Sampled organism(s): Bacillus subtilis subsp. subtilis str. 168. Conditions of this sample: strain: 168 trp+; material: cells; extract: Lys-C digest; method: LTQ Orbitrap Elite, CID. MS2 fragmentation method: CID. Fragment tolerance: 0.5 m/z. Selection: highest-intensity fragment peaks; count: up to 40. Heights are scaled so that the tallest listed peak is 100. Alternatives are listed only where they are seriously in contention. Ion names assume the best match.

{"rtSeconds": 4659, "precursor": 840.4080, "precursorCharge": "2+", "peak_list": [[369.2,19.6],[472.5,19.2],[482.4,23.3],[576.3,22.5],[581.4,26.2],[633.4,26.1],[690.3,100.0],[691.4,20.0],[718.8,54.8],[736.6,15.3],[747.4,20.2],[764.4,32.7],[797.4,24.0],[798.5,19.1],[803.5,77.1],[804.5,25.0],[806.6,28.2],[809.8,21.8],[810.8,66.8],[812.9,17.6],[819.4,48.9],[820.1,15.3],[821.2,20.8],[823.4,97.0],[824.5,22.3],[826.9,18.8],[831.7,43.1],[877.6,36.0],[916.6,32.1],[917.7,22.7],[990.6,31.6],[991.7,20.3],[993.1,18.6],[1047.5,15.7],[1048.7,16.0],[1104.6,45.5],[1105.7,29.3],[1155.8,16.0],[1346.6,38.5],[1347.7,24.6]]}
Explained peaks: 690.3 = y(6) | 803.5 = y(7) +L | 916.6 = y(8) +I | 1104.6 = y(10) +GM | 1346.6 = y(12) +NQ | 576.3 = b(4) | 764.4 = b(6) +GM | 877.6 = b(7) +I | 990.6 = b(8) +L | 747.4 = b(6)-NH3 | 736.6 = a(6) | 633.4 = b(5) or y(5) | 1047.5 = y(9) or b(9) | 831.7 = parent-H2O^2 | 691.4 = y(6)+i | 804.5 = y(7)+i | 917.7 = y(8)+i | 991.7 = b(8)+i | 1105.7 = y(10)+i | 1347.7 = y(12)+i
Top hit: (cam)-LYNQGMILGENNEK
Conf.: 65%
Neutral mass: 1678.801 Da